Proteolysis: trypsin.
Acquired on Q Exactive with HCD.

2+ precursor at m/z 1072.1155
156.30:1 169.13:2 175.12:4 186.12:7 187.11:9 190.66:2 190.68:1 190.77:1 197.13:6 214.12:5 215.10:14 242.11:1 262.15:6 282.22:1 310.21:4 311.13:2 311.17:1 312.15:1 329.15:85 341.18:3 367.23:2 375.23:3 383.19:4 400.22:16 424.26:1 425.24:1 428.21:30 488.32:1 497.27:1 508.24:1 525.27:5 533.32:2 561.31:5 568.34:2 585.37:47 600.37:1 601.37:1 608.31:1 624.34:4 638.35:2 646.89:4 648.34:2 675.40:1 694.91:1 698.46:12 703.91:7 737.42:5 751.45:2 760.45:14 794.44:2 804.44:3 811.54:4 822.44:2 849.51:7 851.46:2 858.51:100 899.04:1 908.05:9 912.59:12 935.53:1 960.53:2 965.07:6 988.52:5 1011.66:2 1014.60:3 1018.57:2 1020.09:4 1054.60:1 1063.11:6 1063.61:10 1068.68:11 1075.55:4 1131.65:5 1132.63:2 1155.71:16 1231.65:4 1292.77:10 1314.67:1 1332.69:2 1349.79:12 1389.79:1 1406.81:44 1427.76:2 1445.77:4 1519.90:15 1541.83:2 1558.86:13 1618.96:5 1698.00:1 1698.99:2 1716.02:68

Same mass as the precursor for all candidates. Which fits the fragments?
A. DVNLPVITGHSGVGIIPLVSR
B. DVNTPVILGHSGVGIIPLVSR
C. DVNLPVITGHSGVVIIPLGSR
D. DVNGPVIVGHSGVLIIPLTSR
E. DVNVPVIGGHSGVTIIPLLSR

E - DVNVPVIGGHSGVTIIPLLSR.

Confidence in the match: 0.99
Assigned peaks:
| m/z | ion |
|---|---|
| 175.12 | y_1 +R |
| 262.15 | y_2 +S |
| 375.23 | y_3 +L |
| 488.32 | y_4 +L |
| 585.37 | y_5 +P |
| 698.46 | y_6 +I |
| 811.54 | y_7 +I |
| 912.59 | y_8 +T |
| 1011.66 | y_9 +V |
| 1068.68 | y_10 +G |
| 1155.71 | y_11 +S |
| 1292.77 | y_12 +H |
| 646.89 | y_12++ |
| 1349.79 | y_13 +G |
| 675.40 | y_13++ |
| 1406.81 | y_14 +G |
| 703.91 | y_14++ |
| 1519.90 | y_15 +I |
| 760.45 | y_15++ |
| 1618.96 | y_16 +V |
| 1716.02 | y_17 +P |
| 858.51 | y_17++ |
| 908.05 | y_18++ +V |
| 965.07 | y_19++ +N |
| 1014.60 | y_20++ +V |
| 215.10 | b_2 +DV |
| 329.15 | b_3 +N |
| 428.21 | b_4 +V |
| 525.27 | b_5 +P |
| 624.34 | b_6 +V |
| 737.42 | b_7 +I |
| 794.44 | b_8 +G |
| 851.46 | b_9 +G |
| 988.52 | b_10 +H |
| 1075.55 | b_11 +S |
| 1231.65 | b_13 +GV |
| 1332.69 | b_14 +T |
| 1445.77 | b_15 +I |
| 1558.86 | b_16 +I |
| 568.34 | y_5-NH3 |
| 1389.79 | y_14-NH3 |
| 694.91 | y_14-H2O++ |
| 751.45 | y_15-H2O++ |
| 1698.00 | y_17-H2O |
| 1698.99 | y_17-NH3 |
| 849.51 | y_17-H2O++ |
| 899.04 | y_18-H2O++ |
| 311.13 | b_3-H2O |
| 508.24 | b_5-NH3 |
| 1314.67 | b_14-H2O |
| 1427.76 | b_15-H2O |
| 1541.83 | b_16-NH3 |
| 187.11 | a_2 |
| 400.22 | a_4 |
| 497.27 | a_5 |
| 960.53 | a_10 |
| 1063.11 | precursor-H2O++ |
| 1063.61 | precursor-NH3++ |
| 169.13 | int(VP-CO) |
| 186.12 | int(VN-CO) |
| 197.13 | int(VP) |
| 214.12 | int(VN) |
| 310.21 | int(PVI) |
| 311.17 | int(NVP) |
| 367.23 | int(PVIG) |
| 424.26 | int(PVIGG) |
| 561.31 | int(PVIGGH) |